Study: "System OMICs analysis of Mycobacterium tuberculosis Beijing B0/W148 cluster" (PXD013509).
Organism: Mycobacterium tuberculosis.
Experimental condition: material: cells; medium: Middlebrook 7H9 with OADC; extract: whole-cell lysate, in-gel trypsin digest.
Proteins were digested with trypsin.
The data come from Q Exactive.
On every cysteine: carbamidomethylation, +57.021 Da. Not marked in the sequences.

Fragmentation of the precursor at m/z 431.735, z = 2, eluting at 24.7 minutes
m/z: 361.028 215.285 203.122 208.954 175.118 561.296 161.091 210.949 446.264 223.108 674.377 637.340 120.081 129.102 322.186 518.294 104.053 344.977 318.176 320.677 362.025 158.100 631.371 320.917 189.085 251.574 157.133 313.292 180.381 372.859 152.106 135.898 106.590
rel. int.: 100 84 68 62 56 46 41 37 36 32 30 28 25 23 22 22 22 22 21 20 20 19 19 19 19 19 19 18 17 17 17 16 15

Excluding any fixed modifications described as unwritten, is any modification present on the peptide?
Nope.

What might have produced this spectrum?
TSLDLTGR (confident, 98%)

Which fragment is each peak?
[(161.091, "a2"), (175.118, "y1"), (189.085, "b2"), (446.264, "y4"), (561.296, "y5"), (674.377, "y6")]

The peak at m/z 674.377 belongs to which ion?
m/z 674.377 is due to y6, that is, the last 6 residues (LDLTGR), charge 1+.

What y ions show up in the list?
y1, y4, y5 and y6.

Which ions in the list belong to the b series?
b2.